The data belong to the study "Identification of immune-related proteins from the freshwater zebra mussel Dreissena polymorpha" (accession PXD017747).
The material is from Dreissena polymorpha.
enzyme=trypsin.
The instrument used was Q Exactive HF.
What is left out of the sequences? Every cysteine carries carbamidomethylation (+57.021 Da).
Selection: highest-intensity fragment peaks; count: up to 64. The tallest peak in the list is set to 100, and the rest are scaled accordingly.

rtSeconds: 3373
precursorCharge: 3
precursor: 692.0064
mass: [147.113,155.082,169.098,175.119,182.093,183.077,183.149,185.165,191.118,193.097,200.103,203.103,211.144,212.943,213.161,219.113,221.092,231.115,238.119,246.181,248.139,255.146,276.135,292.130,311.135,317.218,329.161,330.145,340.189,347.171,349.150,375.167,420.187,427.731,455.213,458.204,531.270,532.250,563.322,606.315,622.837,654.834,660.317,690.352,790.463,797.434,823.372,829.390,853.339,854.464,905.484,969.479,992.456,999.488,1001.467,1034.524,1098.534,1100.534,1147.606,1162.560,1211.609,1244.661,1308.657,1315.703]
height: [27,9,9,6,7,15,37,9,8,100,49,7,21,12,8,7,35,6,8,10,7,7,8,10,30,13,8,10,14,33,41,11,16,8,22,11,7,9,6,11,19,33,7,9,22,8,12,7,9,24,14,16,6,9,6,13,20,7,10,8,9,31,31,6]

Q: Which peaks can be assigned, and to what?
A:
y1 +K 147.113
y2 +V 246.181
y3 +A 317.218
y5 +M[Oxidation]V 563.322
y7 +PH 797.434
y8²⁺ +G 427.731
y9 +D 969.479
y10 +E 1098.534
y11 +L 1211.609
y12 +P 1308.657
y12²⁺ 654.834
y13²⁺ +A 690.352
b2 +GY 221.092
b3 +Q 349.150
b4 +A 420.187
y8-CH4SO 790.463
y9-CH4SO 905.484
y10-CH4SO 1034.524
y11-CH4SO 1147.606
y12-CH4SO 1244.661
y12-CH4SO²⁺ 622.837
y13-CH4SO 1315.703
a2 193.097
int(GP) 155.082
int(AP) 169.098
int(PL-CO) 183.149
int(FA-CO) 191.118
int(QA) 200.103
int(PL) 211.144
int(FA) 219.113
int(QF-CO) 248.139
int(QF) 276.135
int(YQ) 292.130
int(PLE) 340.189
int(AQF) 347.171
int(PLED) 455.213

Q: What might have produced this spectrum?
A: GYQAQFAPLEDGPHM[Oxidation]VAVK
Reliability: confident, 99%